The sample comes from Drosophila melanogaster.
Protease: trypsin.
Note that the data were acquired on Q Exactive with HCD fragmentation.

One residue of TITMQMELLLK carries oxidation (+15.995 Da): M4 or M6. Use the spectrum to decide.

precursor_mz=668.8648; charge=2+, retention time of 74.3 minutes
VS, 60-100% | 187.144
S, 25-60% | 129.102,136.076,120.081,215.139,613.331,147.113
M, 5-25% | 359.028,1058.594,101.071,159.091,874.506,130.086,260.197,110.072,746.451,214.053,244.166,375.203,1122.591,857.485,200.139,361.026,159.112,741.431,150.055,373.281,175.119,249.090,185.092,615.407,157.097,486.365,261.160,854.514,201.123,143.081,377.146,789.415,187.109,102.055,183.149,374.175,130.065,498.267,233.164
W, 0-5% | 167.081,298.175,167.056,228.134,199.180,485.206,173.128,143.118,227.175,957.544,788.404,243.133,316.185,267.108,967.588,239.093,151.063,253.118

M4 fits y6 at 746.451 and y7 at 874.506; the alternative, M6, fails to. The modified residue is M4: TITM(ox)QMELLLK.

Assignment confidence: 0.99
Peak labels: 187.144 a2, 129.102 y1-H2O, 215.139 b2, 147.113 y1, 1058.594 y9-CH4SO, 101.071 Imm-Q, 874.506 y7, 130.086 y1-NH3, 260.197 y2, 746.451 y6, 1122.591 y9, 857.485 y7-NH3, 373.281 y3, 615.407 y5, 486.365 y4, 377.146 TM(ox)Q internal, 102.055 Imm-E, 374.175 MEL internal, 298.175 b3-H2O, 957.544 y8-CH4SO, 316.185 b3